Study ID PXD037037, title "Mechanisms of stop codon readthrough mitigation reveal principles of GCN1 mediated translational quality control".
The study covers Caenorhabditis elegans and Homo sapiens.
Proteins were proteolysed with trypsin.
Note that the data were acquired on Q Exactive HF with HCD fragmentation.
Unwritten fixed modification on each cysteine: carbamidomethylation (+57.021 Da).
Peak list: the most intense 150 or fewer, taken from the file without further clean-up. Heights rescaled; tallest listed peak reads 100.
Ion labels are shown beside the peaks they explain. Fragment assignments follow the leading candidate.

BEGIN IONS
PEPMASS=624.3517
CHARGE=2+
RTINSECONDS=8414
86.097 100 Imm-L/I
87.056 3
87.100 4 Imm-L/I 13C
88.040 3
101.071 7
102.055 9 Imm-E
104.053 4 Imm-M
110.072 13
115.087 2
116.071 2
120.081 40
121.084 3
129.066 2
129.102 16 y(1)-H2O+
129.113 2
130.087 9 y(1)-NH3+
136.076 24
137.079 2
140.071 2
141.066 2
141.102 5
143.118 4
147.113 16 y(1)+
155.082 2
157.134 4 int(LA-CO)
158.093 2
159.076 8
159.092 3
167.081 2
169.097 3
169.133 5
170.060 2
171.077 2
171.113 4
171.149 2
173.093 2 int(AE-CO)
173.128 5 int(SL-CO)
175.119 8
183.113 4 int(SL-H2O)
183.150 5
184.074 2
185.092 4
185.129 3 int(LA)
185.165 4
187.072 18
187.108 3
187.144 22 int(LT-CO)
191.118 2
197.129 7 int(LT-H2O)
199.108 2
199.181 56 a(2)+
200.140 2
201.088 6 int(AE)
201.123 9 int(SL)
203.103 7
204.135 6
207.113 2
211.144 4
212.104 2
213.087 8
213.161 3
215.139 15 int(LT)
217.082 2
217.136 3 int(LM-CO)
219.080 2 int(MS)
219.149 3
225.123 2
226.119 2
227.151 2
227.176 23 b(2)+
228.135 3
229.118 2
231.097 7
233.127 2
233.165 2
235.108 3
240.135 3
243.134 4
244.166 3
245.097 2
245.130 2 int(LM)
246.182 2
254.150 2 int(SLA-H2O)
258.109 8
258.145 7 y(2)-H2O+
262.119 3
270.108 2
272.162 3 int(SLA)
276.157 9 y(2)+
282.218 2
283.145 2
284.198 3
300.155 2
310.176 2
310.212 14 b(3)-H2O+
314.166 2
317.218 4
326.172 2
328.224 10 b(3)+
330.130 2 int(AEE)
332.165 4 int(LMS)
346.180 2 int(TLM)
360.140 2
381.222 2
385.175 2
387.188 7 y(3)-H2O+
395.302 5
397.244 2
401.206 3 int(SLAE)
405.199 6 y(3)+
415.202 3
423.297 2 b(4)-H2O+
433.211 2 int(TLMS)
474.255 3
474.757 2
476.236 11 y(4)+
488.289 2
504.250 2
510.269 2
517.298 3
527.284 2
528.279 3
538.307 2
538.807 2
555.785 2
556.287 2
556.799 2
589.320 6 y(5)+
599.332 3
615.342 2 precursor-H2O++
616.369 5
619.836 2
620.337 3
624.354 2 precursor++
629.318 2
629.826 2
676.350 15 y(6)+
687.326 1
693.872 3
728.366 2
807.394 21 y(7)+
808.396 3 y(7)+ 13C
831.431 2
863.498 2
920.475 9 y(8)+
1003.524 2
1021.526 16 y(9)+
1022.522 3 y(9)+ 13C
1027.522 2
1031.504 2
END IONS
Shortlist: {"LLTLMSLAEEK": 0.99}
Modified residues: none
Mass error: +3.7 ppm
Share of listed intensity explained: 56%
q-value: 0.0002
From protein: COP9/Signalosome and eIF3 complex-shared subunit 1 (cif-1, Q94261)
Protein positions: 290-300
Taxon: Caenorhabditis elegans
Apparently also in the isolation window: DAAFNIVAEIGK (2+), giving 187.072 (b(2)+); 204.135 (y(2)+); 258.109 (b(3)+); 317.218 (y(3)+); 517.298 (y(5)+); 616.369 (y(6)+)